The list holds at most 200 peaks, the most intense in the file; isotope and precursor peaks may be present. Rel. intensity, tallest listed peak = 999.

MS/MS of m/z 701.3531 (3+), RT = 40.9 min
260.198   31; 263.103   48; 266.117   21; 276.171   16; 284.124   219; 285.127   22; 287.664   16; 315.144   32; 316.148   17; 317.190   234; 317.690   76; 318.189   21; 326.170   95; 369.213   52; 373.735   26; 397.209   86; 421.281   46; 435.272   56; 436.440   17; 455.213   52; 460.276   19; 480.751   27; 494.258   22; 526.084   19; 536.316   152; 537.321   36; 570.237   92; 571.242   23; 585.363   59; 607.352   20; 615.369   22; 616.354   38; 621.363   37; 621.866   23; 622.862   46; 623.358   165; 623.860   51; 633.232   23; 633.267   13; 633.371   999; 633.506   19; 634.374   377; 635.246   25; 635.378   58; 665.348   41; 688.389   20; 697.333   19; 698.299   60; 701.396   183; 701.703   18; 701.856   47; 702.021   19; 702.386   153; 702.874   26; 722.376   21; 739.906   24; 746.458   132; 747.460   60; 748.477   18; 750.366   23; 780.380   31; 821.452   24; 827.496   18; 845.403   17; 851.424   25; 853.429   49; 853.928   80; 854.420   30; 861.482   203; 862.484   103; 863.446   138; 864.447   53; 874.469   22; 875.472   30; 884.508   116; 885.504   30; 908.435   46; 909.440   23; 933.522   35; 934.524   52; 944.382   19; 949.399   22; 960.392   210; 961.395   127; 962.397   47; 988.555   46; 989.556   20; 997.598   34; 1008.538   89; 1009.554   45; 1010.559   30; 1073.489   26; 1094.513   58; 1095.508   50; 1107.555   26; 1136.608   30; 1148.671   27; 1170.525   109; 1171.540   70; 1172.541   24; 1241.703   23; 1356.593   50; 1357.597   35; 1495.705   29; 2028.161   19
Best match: DAPLPLDEDQFDIPTFLR (very high)
Elemental formula: C96H144N22O31
Monoisotopic mass: 2101.0368 Da
Precursor error: +0.3 ppm
Explained intensity: 59%
Bond coverage: 13 of 17
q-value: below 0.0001
Protein: Cell division protein FtsZ (ftsZ, Q1D0T7)
Position in protein: 380-397
Species: Myxococcus xanthus
Precursor neutral mass: 2101.037 Da
Residues the ladder does not order: D1-P3, F16-R18
Identified fragments:
y5: 633.37
y5 13C: 634.37
y5++: 317.19
b3: 284.12
y7: 861.48
y4: 536.32
y6: 746.46
y7 13C: 862.48
internal PLD: 326.17
internal PLDED: 570.24
y8: 1008.54
b4: 397.21
y14++ 13C: 853.93
y5++ 13C: 317.69
y6 13C: 747.46
internal PLDEDQ: 698.30
b10: 1094.51
y5 13C2: 635.38
y3: 435.27
internal PLDE: 455.21
a4: 369.21
b12: 1356.59
b10 13C: 1095.51
y14++: 853.43
internal FD: 263.10
internal PLPL: 421.28
internal PLPLDE: 665.35
y5-NH3: 616.35
y4 13C: 537.32
b12 13C: 1357.60
y9: 1136.61
y12: 1495.71
y6++: 373.74
b8: 851.42
internal PLDED 13C: 571.24
y5-H2O: 615.37
b5: 494.26
b3 13C: 285.13
b7: 722.38
b3-H2O: 266.12
y5++ 13C2: 318.19
b6: 607.35

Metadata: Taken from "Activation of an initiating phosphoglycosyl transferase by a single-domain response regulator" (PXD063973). Sample from Myxococcus xanthus DK 1622. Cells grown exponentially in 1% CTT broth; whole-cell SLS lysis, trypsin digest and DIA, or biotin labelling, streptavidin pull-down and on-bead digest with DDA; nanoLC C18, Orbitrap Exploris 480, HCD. Sample conditions: strain: DK1622 background; material: cells. Digestion: trypsin. MS/MS on Orbitrap Exploris 480, fragmentation by HCD.